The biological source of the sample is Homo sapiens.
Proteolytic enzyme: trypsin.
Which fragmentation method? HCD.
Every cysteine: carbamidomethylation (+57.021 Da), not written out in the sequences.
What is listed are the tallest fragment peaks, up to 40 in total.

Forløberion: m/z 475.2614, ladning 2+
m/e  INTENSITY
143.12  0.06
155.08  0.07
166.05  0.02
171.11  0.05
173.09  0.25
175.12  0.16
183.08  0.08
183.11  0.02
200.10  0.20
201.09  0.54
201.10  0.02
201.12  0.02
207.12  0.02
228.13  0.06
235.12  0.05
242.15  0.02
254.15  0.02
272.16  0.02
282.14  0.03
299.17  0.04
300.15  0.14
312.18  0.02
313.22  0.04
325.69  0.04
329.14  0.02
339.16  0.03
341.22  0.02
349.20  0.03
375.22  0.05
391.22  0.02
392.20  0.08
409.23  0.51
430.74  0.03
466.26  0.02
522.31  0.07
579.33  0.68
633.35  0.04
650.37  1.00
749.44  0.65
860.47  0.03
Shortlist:
- AQ(deam)VAGLPHR, probability 98%
Elemental formula: C41H68N14O12
Precursor error: -6.2 ppm
Intensity explained: 89%
Cleavages seen: 7 of 8
Organism: Homo sapiens
Ion assignments: 650.37 y(6), 579.33 y(5), 749.44 y(7), 201.09 b(2), 409.23 y(3), 173.09 a(2), 175.12 y(1), 300.15 b(3), 392.20 y(3)-NH3, 183.08 b(2)-H2O, 522.31 y(4), 228.13 int(VAG), 143.12 int(VA-CO), 171.11 int(VA), 375.22 y(7)^2, 235.12 int(PH), 325.69 y(6)^2, 633.35 y(6)-NH3, 282.14 b(3)-H2O, 242.15 int(AGL), 312.18 y(2), 272.16 a(3), 341.22 int(VAGL), 391.22 y(3)-H2O, 466.26 precursor-H2O^2, 207.12 int(PH-CO)